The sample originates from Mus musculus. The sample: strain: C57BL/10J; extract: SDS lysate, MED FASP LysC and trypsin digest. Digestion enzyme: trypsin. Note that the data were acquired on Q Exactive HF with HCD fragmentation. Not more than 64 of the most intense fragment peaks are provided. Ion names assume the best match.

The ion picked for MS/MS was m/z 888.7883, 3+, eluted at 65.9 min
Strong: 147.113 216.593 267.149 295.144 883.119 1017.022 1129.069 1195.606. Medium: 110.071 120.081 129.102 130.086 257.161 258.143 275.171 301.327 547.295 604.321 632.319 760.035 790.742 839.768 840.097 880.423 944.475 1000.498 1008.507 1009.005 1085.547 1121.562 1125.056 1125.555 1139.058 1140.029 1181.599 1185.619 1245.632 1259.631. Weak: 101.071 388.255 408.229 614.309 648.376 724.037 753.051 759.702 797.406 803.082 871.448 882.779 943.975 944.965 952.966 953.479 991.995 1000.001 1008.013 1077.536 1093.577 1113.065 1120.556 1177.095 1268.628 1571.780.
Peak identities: 147.113 (y1 +K), 275.171 (y2 +Q), 388.255 (y3 +L), 648.376 (y5 +PY), 1093.577 (y9), 547.295 (y9++), 1017.022 (y17++), 1085.547 (y18++ +H), 1129.069 (y19++ +S), 753.051 (y19+++), 1185.619 (y20++ +L), 790.742 (y20+++), 839.768 (y21+++ +F), 295.144 (b2 +FF), 408.229 (b3 +L), 632.319 (b5 +SH), 1571.780 (b13), 1009.005 (b17++), 1139.058 (b19++ +PY), 1195.606 (b20++ +L), 1259.631 (b21++ +Q), 129.102 (y1-H2O), 130.086 (y1-NH3), 257.161 (y2-H2O), 258.143 (y2-NH3), 1008.013 (y17-H2O++), 1008.507 (y17-NH3++), 1120.556 (y19-NH3++), 1177.095 (y20-NH3++), 614.309 (b5-H2O), 1000.001 (b17-H2O++), 1000.498 (b17-NH3++), 267.149 (a2), 604.321 (a5), 882.779 (parent-H2O+++), 883.119 (parent-NH3+++), 101.071 (imm Q), 110.071 (imm H), 120.081 (imm F), 840.097 (y21+++ M+1)
Best hit: FFLSHPSYRHLADRMGTPYLQK
Posterior probability: 0.90
Next best: nothing close
Mass error: -0.0 ppm
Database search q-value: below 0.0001
Source protein: Dynamin-1 (Dnm1, P39053)
Species: Mus musculus
Measured neutral mass: 2663.343 Da
Residues whose order the peaks leave open: P6-D13, R14-T17, P18-Y19